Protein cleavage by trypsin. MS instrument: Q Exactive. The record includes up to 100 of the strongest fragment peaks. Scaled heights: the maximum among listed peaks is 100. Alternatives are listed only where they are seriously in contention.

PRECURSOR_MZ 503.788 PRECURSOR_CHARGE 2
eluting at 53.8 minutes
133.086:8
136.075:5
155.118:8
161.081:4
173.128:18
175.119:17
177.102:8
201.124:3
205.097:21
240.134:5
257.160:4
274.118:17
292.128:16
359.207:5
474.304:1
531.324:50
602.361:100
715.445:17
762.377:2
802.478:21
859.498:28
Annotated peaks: {"y1 +R": 175.119, "y4 +SIV": 474.304, "y5 +G": 531.324, "y6 +A": 602.361, "y7 +I": 715.445, "y8 +S": 802.478, "y9 +G": 859.498, "b2 +FG": 205.097, "b3 +S": 292.128, "y2-NH3": 257.160, "b3-H2O": 274.118, "a2": 177.102, "int(SI-CO)": 173.128, "int(SI)": 201.124}
Proposed sequence: FGSIAGSIVR
Conf.: near certain
Also possible: nothing close
Matched intensity: 90%
Neutral mass: 1005.561 Da
Order not fixed by the main ion series: S7-V9